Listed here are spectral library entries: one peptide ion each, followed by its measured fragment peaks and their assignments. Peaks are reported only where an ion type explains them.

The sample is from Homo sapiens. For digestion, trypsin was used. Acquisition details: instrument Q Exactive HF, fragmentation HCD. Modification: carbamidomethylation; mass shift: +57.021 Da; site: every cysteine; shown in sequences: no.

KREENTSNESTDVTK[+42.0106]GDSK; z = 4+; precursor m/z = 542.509
MZ = 234.145, intensity = 65, annotation = y2 / MZ = 272.159, intensity = 15, annotation = internal TK[+42.0106]
MZ = 329.180, intensity = 10, annotation = internal TK[+42.0106]G / MZ = 339.175, intensity = 20, annotation = y6++
MZ = 343.161, intensity = 16, annotation = internal K[+42.0106]GD / MZ = 406.193, intensity = 59, annotation = y4
MZ = 444.211, intensity = 14, annotation = internal TK[+42.0106]GD / MZ = 471.719, intensity = 16, annotation = b8-NH3++
MZ = 480.230, intensity = 19, annotation = b8++ / MZ = 544.752, intensity = 36, annotation = b9++
MZ = 558.288, intensity = 11, annotation = y5-H2O / MZ = 576.298, intensity = 46, annotation = y5
MZ = 579.757, intensity = 14, annotation = b10-NH3++ / MZ = 588.269, intensity = 21, annotation = b10++
MZ = 629.792, intensity = 12, annotation = b11-H2O++ / MZ = 677.345, intensity = 100, annotation = y6
MZ = 687.301, intensity = 18, annotation = b12-H2O++ / MZ = 696.301, intensity = 60, annotation = b12++
MZ = 758.399, intensity = 16, annotation = y7-H2O / MZ = 776.414, intensity = 22, annotation = y7
MZ = 891.436, intensity = 19, annotation = y8
Estimated probability: 99%

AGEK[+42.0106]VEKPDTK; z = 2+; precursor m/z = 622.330
MZ = 248.160, intensity = 100, annotation = y2 / MZ = 300.155, intensity = 22, annotation = internal EK[+42.0106]
MZ = 314.135, intensity = 14, annotation = internal PDT / MZ = 357.176, intensity = 35, annotation = internal GEK[+42.0106]
MZ = 428.214, intensity = 43, annotation = b4 / MZ = 460.239, intensity = 72, annotation = y4
MZ = 527.284, intensity = 17, annotation = b5 / MZ = 588.333, intensity = 26, annotation = y5
MZ = 656.328, intensity = 13, annotation = b6 / MZ = 699.369, intensity = 16, annotation = y6-H2O
MZ = 717.375, intensity = 47, annotation = y6 / MZ = 816.448, intensity = 28, annotation = y7
MZ = 986.540, intensity = 27, annotation = y8 / MZ = 996.495, intensity = 33, annotation = b9
Estimated probability: 95%